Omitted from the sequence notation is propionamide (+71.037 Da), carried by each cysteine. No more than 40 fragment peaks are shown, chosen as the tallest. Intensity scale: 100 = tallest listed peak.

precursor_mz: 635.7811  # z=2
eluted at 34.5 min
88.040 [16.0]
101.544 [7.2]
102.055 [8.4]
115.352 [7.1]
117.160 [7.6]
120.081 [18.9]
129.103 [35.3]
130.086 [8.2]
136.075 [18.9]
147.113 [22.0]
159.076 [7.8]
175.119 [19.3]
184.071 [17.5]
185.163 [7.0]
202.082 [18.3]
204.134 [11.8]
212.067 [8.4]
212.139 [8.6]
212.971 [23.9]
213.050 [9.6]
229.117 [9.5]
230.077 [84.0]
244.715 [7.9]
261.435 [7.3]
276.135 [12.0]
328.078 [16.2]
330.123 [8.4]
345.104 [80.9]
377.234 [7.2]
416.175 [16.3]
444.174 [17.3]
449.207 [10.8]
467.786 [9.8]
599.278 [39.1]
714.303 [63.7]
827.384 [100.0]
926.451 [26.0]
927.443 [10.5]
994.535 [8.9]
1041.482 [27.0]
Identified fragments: y7 827.384; b2 230.077; b3 345.104; y6 714.303; y5 599.278; y9 1041.482; y8 926.451; y1 175.119; imm(Y) 136.075; a2 202.082; b4 444.174; a4 416.175; b3-NH3 328.078; imm(D) 88.040; b2-NH3 213.050; internal-IN(deam) 229.117; b2-H2O 212.067
Peptide: NDDVIN(deam)SSSYR - high
Mods: deamidation on N6
Formula: C51H79N15O23
Calculated mass: 1269.5473 Da
Intensity explained: 68%
Backbone bonds with an ion: 6 of 10
Source protein: medium-chain acyl-CoA ligase (ACSM5, E1BHV3)
Location: 471-481
Taxon: Bos taurus
Observed mass: 1269.548 Da

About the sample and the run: The sample under study is from Bos taurus. The study asks why Holstein dairy cows with high milk urea concentrations have lower renal clearance of urea, uric acid and creatinine. It compares renal clearance and the kidney cortex and medulla proteome of 9 high-milk-urea cows with 9 low-milk-urea cows kept on the same diet. Experimental condition: strain: German Holstein; material: kidney cortex and medulla; medium: total mixed ration, 15% crude protein. The digest was prepared with trypsin. Which instrument? Q Exactive HF.